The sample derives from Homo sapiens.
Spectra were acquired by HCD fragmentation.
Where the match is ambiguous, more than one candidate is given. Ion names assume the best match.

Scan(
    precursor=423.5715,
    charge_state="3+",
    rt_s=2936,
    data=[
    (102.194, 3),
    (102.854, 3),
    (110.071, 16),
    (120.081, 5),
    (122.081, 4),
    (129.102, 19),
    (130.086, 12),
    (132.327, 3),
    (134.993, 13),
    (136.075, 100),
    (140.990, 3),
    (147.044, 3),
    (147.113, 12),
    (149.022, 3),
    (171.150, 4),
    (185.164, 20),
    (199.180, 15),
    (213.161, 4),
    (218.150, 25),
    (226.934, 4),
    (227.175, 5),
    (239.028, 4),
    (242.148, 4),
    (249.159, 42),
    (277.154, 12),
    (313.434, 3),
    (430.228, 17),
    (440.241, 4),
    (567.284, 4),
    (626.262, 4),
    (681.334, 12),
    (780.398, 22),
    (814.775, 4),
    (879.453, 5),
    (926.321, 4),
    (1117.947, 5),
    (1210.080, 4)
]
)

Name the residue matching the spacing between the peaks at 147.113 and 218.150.
Gap of 71.037 observed, consistent with residue mass 71.037 for alanine (A).

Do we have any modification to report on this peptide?
None to report.

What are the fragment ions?
mz,ion
136.075,immonium Y
249.159,a2
218.150,y2
780.398,y7
185.164,internal LV-CO
129.102,y1-H2O
430.228,y4
110.071,immonium H
199.180,internal LL-CO
277.154,b2
147.113,y1
681.334,y6
130.086,y1-NH3
227.175,internal LL
213.161,internal LV
440.241,y8^2
567.284,y5

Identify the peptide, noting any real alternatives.
YLLVVNHPDAK
Chance of being right: 99%

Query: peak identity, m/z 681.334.
The peak at m/z 681.334 is the ion y6, which here means the last 6 residues (NHPDAK), charge 1+.

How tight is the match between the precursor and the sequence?
Since the calculated m/z is 423.5714, the error works out to +0.2 ppm.

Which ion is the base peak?
At m/z 136.075 the ion is immonium Y, which denotes the immonium ion of tyrosine.